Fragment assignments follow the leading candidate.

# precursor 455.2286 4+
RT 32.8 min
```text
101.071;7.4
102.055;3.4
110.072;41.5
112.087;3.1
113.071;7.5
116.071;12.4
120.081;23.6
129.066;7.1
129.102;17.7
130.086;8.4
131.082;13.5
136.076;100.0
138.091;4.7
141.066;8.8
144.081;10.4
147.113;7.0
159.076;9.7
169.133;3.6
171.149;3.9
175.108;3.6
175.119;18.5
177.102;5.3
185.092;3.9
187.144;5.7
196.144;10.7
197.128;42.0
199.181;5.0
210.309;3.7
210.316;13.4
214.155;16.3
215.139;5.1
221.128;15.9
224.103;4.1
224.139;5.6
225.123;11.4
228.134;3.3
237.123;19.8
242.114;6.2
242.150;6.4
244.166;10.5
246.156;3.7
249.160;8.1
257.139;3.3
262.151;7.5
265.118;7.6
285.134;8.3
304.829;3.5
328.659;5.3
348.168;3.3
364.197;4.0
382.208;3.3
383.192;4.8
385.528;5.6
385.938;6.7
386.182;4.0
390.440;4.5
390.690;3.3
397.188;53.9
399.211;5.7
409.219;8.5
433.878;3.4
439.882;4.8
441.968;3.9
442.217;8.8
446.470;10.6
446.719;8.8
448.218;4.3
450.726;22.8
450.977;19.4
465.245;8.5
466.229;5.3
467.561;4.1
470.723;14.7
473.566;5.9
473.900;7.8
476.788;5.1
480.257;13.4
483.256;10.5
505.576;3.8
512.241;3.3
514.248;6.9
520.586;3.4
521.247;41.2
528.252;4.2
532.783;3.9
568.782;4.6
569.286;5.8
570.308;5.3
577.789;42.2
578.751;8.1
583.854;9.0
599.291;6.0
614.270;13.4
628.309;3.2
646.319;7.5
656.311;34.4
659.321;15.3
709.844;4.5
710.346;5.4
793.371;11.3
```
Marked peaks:
  175.12 y1
  262.15 y2
  399.21 y3
  528.25 y4
  599.29 y5
  656.31 y6
  328.66 y6++
  793.37 y7
  397.19 y7++
  470.72 y8++
  521.25 y9++
  577.79 y10++
  385.53 y10+++
  659.32 y11++
  439.88 y11+++
  709.84 y12++
  473.57 y12+++
  242.15 b2
  710.35 b13++
  512.24 y9-H2O++
  568.78 y10-H2O++
  224.14 b2-H2O
  225.12 b2-NH3
  382.21 b4-H2O
  383.19 b4-NH3
  483.26 b5-H2O
  646.32 b6-H2O
  101.07 a1
  214.16 a2
  450.73 prec-H2O++++
  450.98 prec-NH3++++
  129.07 GA internal
  131.08 GT-CO internal
  141.07 GT-H2O internal
  159.08 GT internal
  187.14 LT-CO internal
  197.13 LT-H2O internal
  215.14 LT internal
  237.12 TY-CO internal
  257.14 FH-CO internal
  265.12 TY internal
  285.13 FH internal
  386.18 TFH internal
  102.06 immonium E
  110.07 immonium H
  112.09 immonium R-NH3
  120.08 immonium F
  136.08 immonium Y
  473.90 y12+++ isotope
  569.29 y10-H2O++ isotope
Possible peptides:
- QLGTTYLTFHGAEHSR	0.99
Chemical formula: C80H120N24O25 | Monoisotopic mass: 1816.8856 Da | Share of listed intensity explained: 68% | Bond coverage: 13 of 15 | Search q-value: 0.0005 | Organism: Bacillus subtilis | Observed mass: 1816.885 Da | Order taken from the database: Q1-L2, G3-T4

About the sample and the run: This sample is of Bacillus subtilis subsp. subtilis str. 168 origin. Whole-cell crosslinking mass spectrometry maps protein-protein interactions in Bacillus subtilis. Cells were crosslinked in suspension with the cleavable crosslinker DSSO, lysed, and this dataset covers the cell debris (insoluble) proteome, digested, enriched and fractionated by strong cation exchange and peptide size exclusion chromatography. Interactions were used to validate AlphaFold-Multimer structural models. Recorded for this sample: strain: 168; material: cell debris (insoluble fraction); treatment: in-cell crosslinking with DSSO; fraction: SCX 14. The digestion used trypsin. The instrument was Q Exactive HF.